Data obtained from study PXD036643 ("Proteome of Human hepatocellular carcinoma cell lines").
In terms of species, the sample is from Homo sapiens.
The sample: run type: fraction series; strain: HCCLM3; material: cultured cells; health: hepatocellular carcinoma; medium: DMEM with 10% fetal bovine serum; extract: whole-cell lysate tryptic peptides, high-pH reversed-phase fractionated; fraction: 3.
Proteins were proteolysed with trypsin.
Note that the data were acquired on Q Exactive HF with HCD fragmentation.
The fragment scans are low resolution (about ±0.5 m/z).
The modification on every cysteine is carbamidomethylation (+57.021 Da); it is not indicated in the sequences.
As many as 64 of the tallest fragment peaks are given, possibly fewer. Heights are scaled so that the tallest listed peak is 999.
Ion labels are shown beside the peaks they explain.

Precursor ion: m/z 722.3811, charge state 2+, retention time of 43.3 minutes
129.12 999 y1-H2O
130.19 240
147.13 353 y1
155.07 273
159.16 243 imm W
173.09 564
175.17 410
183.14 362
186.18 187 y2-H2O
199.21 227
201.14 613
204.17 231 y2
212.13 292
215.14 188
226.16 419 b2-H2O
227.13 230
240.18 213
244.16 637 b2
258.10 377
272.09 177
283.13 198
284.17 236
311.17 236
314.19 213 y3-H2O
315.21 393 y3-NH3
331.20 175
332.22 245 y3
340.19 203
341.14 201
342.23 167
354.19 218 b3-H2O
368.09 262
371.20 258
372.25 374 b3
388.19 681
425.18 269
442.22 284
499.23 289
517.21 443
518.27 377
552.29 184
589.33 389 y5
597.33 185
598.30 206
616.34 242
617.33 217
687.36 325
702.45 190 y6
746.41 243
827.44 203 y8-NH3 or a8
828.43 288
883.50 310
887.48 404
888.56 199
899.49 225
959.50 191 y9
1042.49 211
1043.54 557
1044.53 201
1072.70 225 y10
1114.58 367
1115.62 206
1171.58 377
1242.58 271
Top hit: DKQLDAAIAWQGK, probability 99%
PTMs: none
Calculated monoisotopic mass: 1442.7518 Da
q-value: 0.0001
Protein match: Protein misato homolog 1 (MSTO1, Q9BUK6)
Order not fixed by the main ion series: D1-K2, D5-A7, A9-W10